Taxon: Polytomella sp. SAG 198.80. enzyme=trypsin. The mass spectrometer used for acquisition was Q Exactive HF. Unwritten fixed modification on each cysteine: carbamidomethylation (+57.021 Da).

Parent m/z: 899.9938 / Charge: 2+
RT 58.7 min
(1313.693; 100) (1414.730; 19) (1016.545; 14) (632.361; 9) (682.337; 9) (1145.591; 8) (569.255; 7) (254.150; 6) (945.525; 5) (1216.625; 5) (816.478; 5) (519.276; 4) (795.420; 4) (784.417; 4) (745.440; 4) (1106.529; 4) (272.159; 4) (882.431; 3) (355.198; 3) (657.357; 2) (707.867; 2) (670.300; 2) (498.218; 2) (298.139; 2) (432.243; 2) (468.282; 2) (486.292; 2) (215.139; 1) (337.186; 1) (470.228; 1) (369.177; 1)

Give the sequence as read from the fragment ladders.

Precursor m/z = 899.9938, charge = 2+, neutral mass = 1797.973 Da.

y series from the C-terminal end, starting value H2O + H+ (19.018):
y 432.243: +413.225 = a gap, left open
y 519.276: +87.033 = S
y 632.361: +113.085 = L/I
y 745.440: +113.079 = L/I
y 816.478: +71.038 = A
y 945.525: +129.047 = E
y 1016.545: +71.020 = A
y 1145.591: +129.046 = E
y 1216.625: +71.034 = A
y 1313.693: +97.068 = P
y 1414.730: +101.037 = T
Interval from the last y ion to the full peptide (MH+): 384.25 = a gap, left open

b ions read from the N-terminal end; the starting point is a proton (1.007):
b 272.159: +271.152 = a gap, left open
b 486.292: +214.133 = a gap consistent with L/I + T

Across the two ladders, b 272.159 to the complement of y 1414.730: 113.10 = L/I

That gives {271.152}LTPAEAEALLS{413.225}; these steps do not settle the rest. Mass does not tell L from I, so L stands for either.

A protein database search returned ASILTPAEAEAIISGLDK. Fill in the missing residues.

The gap of 271.152 is ASI, calculated 271.153.
The gap of 413.225 is GLDK, calculated 413.227.
The whole peptide comes to 1797.972 Da, against 1797.973 measured.

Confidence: 99%
Annotation: {"215.139": "internal-LT", "254.150": "b3-H2O", "272.159": "b3", "298.139": "internal-PAE", "369.177": "internal-PAEA", "432.243": "y4", "468.282": "b5-H2O", "486.292": "b5", "498.218": "internal-PAEAE", "519.276": "y5", "569.255": "internal-PAEAEA", "632.361": "y6", "657.357": "y13^2+", "707.867": "y14^2+", "745.440": "y7", "816.478": "y8", "945.525": "y9", "1016.545": "y10", "1145.591": "y11", "1216.625": "y12", "1313.693": "y13", "1414.730": "y14"}